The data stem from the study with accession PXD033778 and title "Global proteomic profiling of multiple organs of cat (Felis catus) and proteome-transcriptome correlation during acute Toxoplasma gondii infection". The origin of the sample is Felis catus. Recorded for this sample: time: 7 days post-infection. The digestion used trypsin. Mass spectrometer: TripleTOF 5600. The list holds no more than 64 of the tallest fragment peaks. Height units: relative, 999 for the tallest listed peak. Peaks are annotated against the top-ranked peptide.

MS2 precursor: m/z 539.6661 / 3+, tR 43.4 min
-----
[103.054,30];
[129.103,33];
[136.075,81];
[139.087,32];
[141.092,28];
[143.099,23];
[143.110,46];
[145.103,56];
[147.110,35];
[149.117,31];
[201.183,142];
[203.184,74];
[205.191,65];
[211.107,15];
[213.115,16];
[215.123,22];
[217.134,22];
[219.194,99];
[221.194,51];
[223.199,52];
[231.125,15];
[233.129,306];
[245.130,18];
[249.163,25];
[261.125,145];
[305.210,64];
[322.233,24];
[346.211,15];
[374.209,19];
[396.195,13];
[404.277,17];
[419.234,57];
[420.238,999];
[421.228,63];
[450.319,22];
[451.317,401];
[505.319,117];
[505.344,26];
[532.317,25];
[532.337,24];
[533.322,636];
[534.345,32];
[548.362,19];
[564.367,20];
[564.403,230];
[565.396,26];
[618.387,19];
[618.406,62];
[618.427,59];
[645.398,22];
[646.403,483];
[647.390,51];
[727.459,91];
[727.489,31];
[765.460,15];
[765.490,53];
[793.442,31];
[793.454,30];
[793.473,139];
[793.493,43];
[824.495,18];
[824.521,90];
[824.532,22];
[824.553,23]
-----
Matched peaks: 451.317 is y1+ | 564.403 is y2+ | 727.459 is y3+ | 824.521 is y4+ | 420.238 is b1+ | 533.322 is b2+ | 646.403 is b3+ | 793.473 is b4+ | 618.406 is a3+ | 217.134 is int(FP-CO) | 245.130 is int(FP) | 374.209 is int(PYI) | 136.075 is Imm-Y | 305.210 is tag ion
Best candidate: [iTRAQ8plex]-DILFPYIK[iTRAQ8plex], probability 99%
Elemental formula: C65[13C]14H125N15[15N]2O18 | Intensity explained: 60% | Cleavages seen: 7 of 7 | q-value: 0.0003 | Taxon: Felis catus | Order taken from the database: none